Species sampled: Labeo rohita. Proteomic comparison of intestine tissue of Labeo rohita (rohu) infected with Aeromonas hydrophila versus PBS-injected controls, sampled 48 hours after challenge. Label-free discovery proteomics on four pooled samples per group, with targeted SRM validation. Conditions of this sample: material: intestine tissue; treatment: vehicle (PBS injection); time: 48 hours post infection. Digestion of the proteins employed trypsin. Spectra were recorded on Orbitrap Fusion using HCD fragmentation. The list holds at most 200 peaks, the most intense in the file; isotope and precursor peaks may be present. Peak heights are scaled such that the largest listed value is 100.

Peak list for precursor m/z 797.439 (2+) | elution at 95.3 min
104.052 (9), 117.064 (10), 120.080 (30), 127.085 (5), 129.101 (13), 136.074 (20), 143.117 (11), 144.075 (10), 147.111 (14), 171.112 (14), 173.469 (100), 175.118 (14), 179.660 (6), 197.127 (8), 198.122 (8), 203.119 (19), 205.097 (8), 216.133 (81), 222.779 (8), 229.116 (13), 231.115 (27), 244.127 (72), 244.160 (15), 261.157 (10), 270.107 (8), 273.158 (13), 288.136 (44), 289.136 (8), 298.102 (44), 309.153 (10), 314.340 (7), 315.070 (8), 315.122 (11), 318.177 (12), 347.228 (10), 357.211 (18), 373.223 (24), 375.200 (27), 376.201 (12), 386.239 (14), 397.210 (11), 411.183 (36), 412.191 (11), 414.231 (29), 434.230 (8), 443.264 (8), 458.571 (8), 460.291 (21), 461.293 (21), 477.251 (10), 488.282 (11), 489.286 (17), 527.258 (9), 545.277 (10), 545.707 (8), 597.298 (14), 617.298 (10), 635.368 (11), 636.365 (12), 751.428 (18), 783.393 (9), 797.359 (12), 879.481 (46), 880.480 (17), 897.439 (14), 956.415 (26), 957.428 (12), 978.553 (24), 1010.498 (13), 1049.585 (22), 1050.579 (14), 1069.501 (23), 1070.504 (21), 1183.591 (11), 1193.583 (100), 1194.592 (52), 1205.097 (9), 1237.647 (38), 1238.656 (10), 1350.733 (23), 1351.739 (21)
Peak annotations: 216.133 (a2) | 244.127 (b2) | 879.481 (y9) | 1237.647 (y13) | 414.231 (b4) | 978.553 (y10) | 1350.733 (y14) | 1049.585 (y11) | 1351.739 (y14 isotope) | 136.074 (Y immonium) | 357.211 (b3) | 751.428 (y7) | 880.480 (y9 isotope) | 386.239 (a4) | 147.111 (y1) | 1050.579 (y11 isotope) | 129.101 (y1-H2O) | 545.277 (b5) | 347.228 (y3) | 1238.656 (y13 isotope) | 117.064 (a1) | 104.052 (M immonium) | 527.258 (b5-H2O)
Assignment: [Carbamidomethyl]-SVIGMAVGAGAYILSK
ID confidence: 65%
Observed mass: 1592.863 Da